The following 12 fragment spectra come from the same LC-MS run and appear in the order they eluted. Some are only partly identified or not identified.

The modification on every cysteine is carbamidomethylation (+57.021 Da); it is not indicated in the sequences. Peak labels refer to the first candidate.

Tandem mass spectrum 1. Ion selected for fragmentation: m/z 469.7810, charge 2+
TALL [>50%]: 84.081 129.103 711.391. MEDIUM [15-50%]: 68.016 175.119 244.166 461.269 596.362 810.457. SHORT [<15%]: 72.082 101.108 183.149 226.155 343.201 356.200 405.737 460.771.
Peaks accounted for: imm. K-NH3 84.081, y6+ 711.391, y1+ 175.119, precursor-NH3++ 461.269, y5+ 596.362, y7+ 810.457, y7++ 405.737, precursor-H2O++ 460.771, a1+ 101.108, y6++ 356.200, b3+ 343.201, imm. V 72.082
Peptide call: KVDGHVKR
Assignment confidence: 99%

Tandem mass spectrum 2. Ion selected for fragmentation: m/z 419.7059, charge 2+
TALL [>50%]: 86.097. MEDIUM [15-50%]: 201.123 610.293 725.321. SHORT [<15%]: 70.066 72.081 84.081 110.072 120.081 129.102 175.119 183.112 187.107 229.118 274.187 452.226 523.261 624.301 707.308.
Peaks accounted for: imm. L/I 86.097, y5+ 610.293, y6+ 725.321, a2+ 201.123, b2+ 229.118, y1+ 175.119, y3+ 452.226, y4+ 523.261, y6-H2O+ 707.308
Peptide call: LDSANYR
Assignment confidence: 99%

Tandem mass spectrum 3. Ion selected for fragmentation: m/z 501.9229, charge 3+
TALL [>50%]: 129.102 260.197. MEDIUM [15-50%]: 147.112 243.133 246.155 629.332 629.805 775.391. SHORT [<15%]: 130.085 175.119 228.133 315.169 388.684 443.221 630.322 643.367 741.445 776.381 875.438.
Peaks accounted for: b6+ 629.332, y1+ 175.119, b6++ 315.169, b8+ 875.438, b7++ 388.684
Peptide call: KGDLTNM(+15.99)VPDGKGR
Assignment confidence: 90%

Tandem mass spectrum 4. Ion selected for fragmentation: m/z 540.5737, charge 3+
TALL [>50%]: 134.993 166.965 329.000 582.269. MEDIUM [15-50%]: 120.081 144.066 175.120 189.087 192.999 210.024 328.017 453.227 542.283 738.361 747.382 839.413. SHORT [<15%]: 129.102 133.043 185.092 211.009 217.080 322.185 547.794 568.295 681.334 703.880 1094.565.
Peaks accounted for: y4+ 582.269, y6+ 738.361, imm. F 120.081, a2+ 189.087, y1+ 175.120, y3+ 453.227, y7+ 839.413, y5+ 681.334, b2+ 217.080, imm. C(cam) 133.043, y2+ 322.185
Peptide call: DTTTTTCTGVEMFR
Assignment confidence: 85%
Alternatives: ETSTTTCTGVEMFR (confidence 15%)

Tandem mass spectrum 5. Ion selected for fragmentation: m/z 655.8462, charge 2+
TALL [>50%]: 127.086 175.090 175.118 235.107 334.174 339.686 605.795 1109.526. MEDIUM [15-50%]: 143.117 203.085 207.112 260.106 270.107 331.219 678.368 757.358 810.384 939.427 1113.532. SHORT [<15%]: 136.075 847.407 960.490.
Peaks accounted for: y5++ 339.686, b2+ 235.107, y1+ 175.118, b3+ 334.174, a2+ 207.112, y2+ 331.219, y5+ 678.368, y7-NH3+ 847.407, imm. Y 136.075, y8-NH3+ 960.490
Peptide call: AYVLADFAERR
Assignment confidence: 99%

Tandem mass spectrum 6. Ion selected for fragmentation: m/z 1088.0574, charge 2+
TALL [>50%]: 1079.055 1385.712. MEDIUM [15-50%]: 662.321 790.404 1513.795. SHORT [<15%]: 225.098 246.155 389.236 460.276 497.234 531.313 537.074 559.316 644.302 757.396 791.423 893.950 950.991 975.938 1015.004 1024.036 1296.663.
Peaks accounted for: y13+ 1385.712, precursor-H2O++ 1079.055, b7+ 790.404, b14+ 1513.795, b6+ 662.321, y3+ 389.236, y4+ 460.276, b6-H2O+ 644.302, b12-H2O+ 1296.663, y5+ 531.313, b17++ 893.950, b14++ 757.396, y18-NH3++ 950.991, b19++ 1015.004, b5-H2O+ 497.234
Peptide call: EKGEAFKPLNEAQAMAALEK
Assignment confidence: 90%

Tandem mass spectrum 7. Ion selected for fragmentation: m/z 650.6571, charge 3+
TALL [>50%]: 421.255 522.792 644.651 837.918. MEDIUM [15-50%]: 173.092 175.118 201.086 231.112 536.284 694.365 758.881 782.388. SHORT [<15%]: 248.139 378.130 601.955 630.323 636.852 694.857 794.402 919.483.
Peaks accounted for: precursor-H2O+++ 644.651, b14++ 837.918, y8++ 522.792, internal AE 201.086, y11++ 694.365, internal AE-CO 173.092, y12++ 758.881, y13++ 794.402, y10++ 636.852, a2+ 248.139
Peptide call: QFSAEDLDERVRDLEK
Assignment confidence: 90%

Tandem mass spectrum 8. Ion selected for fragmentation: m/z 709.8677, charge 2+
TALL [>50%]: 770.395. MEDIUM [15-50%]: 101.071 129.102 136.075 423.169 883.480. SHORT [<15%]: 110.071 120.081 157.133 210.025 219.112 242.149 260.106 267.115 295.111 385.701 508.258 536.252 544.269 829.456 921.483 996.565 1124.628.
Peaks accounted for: y6+ 770.395, b3+ 423.169, y7+ 883.480, imm. Q 101.071, imm. Y 136.075, b4+ 536.252, y8+ 996.565, a2+ 267.115, internal QI 242.149, y6++ 385.701, internal MQ 260.106, b2+ 295.111, a4+ 508.258, y9+ 1124.628
Peptide call: YMQILPPQLCR
Assignment confidence: 90%

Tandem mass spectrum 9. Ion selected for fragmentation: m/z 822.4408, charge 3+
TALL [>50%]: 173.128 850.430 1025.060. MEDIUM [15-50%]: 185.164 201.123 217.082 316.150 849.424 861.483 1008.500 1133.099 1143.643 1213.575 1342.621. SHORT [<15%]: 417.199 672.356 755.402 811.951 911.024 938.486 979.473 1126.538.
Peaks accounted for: a2+ 173.128, y19++ 1025.060, b2+ 201.123, b3+ 316.150, y21++ 1133.099, internal DT 217.082, y10+ 1143.643, y16++ 861.483, b4+ 417.199, y17++ 911.024, y15++ 811.951, y6+ 672.356, y14++ 755.402
Peptide call: SLDTPMVVLGTAHPVKFPEAVEK
Assignment confidence: 90%

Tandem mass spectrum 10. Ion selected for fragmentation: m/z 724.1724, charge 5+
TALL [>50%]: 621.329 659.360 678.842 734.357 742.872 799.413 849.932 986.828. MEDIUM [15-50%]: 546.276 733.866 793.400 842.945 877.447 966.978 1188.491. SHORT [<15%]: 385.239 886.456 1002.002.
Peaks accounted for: y11++ 678.842, y12++ 742.872, b6+ 659.360, y12-NH3++ 734.357, y13++ 799.413, y25+++ 986.828, y10++ 621.329, y14++ 849.932, b5+ 546.276, b14++ 793.400, b15++ 842.945, y16++ 966.978, b16-H2O++ 877.447, y12-H2O++ 733.866, b18-NH3++ 1002.002, y6++ 385.239, b16++ 886.456
Peptide call: AIHSHLPADGRPFWVSFTLQDEEVDEVPRLR
Assignment confidence: 90%

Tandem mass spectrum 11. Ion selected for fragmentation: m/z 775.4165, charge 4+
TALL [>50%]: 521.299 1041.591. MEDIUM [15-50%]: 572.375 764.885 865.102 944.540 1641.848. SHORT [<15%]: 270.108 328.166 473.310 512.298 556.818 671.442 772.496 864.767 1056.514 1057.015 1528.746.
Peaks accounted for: y10++ 521.299, y10+ 1041.591, b13++ 764.885, y5+ 572.375, y9+ 944.540, b14+ 1641.848, internal PGD 270.108, y4+ 473.310, y10-H2O++ 512.298, y7+ 772.496, y6+ 671.442, y11++ 556.818
Peptide call: IIQQLEAEQMSKEIPTFAPGDTVVVQVK
Assignment confidence: 45%
Alternatives: IIQQIEAEQMSKEIPTFAPGDTVVVQVK (confidence 45%)

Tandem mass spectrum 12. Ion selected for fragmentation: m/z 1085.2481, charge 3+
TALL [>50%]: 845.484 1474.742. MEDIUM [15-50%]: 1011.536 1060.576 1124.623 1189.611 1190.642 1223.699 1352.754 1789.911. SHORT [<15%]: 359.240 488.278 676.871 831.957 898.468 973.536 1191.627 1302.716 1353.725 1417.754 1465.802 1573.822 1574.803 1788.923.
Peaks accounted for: y7+ 845.484, y13+ 1474.742, y10+ 1189.611, y9+ 1060.576, b14+ 1352.754, b11+ 1011.536, b12+ 1124.623, b13+ 1223.699, y17+ iso1 1789.911, y11+ 1302.716, y4+ 488.278, y14+ 1573.822, y12+ 1417.754, y3+ 359.240, y17+ 1788.923, y8+ 973.536, b15+ 1465.802, b18-H2O++ 831.957, b14++ 676.871
Peptide call: IIKGAGDADVALVEIGGTVGDIESQPFLEAIR
Assignment confidence: 90%

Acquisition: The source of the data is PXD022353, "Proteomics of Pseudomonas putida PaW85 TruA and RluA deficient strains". Sample from Pseudomonas putida KT2440. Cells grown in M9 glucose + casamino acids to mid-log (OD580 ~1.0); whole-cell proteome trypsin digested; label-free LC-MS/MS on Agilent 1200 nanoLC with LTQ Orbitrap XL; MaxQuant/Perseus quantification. The sample: strain: PaW85 (KT2440 isogenic); material: whole cells; genotype: rluA deletion; medium: M9 glucose + casamino acids; time: mid-log phase. Proteolytic enzyme: trypsin. The peptides were measured on LTQ Orbitrap XL.